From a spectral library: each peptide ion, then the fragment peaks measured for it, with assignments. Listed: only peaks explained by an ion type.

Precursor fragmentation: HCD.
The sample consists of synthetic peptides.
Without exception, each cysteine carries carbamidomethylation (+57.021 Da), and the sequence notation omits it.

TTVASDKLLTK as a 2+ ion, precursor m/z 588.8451
<pre>
129.102, 62 "y1-H2O"
130.086, 35 "y1-NH3"
175.107, 126 "a2"
185.091, 86 "b2-H2O"
203.103, 269 "b2"
248.160, 158 "y2"
284.160, 298 "b3-H2O"
302.169, 120 "b3"
355.197, 31 "b4-H2O"
361.246, 70 "y3"
373.209, 163 "b4"
438.264, 105 "y8²⁺"
474.327, 44 "y4"
487.798, 873 "y9²⁺"
538.322, 176 "y10²⁺"
557.259, 43 "b6-H2O"
575.266, 82 "b6"
579.838, 999 "parent-H2O²⁺"
602.421, 130 "y5"
717.445, 70 "y6"
804.483, 299 "y7"
816.436, 79 "b8"
857.516, 39 "y8-H2O"
875.518, 568 "y8"
929.526, 112 "b9"
974.585, 401 "y9"
1012.577, 30 "b10-H2O"
1030.570, 106 "b10"
</pre>
Conf.: very high, 99%